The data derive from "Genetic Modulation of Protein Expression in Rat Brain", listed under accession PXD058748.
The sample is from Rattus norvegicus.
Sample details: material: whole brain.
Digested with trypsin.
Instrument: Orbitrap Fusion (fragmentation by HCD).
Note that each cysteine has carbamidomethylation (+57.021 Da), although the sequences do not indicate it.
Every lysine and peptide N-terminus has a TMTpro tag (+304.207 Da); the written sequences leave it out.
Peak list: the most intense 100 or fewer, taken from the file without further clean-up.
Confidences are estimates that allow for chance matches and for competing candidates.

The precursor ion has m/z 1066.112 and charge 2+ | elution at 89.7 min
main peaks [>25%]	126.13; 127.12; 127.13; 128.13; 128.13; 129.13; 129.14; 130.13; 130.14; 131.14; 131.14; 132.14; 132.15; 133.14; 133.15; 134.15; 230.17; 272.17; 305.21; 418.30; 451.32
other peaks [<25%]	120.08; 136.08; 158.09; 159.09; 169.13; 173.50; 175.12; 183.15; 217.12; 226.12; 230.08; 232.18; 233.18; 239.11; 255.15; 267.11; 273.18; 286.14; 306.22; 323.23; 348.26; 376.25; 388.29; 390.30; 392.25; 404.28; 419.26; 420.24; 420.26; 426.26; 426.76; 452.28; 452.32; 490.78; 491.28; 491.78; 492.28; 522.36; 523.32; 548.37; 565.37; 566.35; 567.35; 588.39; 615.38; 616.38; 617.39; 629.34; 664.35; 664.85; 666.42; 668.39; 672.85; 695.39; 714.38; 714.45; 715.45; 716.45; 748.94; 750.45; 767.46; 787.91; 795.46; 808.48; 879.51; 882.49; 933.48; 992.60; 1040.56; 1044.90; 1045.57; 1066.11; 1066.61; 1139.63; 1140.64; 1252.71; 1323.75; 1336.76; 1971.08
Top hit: LFTESTGVLALEDK
How sure: 99%
Could also be: none
Modified residues: only the fixed ones; Molecular formula: C84[13C]14H161N17[15N]4O30; Theoretical neutral mass: 2130.2069 Da; Bonds covered: 12 of 13; Neutral mass: 2130.209 Da
Annotated peaks: 451.32: y1 +K, 566.35: y2 +D, 695.39: y3 +E, 808.48: y4 +L, 879.51: y5 +A, 992.60: y6 +L, 1336.76: y10, 418.30: b1 +L, 565.37: b2 +F, 666.42: b3 +T, 795.46: b4 +E, 882.49: b5 +S, 1040.56: b7 +TG, 1139.63: b8 +V, 1252.71: b9 +L, 1323.75: b10 +A, 390.30: a1, 767.46: a4, 1066.11: prec²⁺, 120.08: imm F, 305.21: intact tag, 126.13: reporter ion, 127.12: reporter ion, 127.13: reporter ion, 128.13: reporter ion, 128.13: reporter ion, 129.13: reporter ion, 129.14: reporter ion, 130.13: reporter ion, 130.14: reporter ion, 131.14: reporter ion, 131.14: reporter ion, 132.14: reporter ion, 132.15: reporter ion, 133.14: reporter ion, 133.15: reporter ion, 134.15: reporter ion, 306.22: intact tag isotope, 452.32: y1 isotope, 567.35: y2 isotope, 1066.61: prec²⁺ isotope, 1140.64: b8 isotope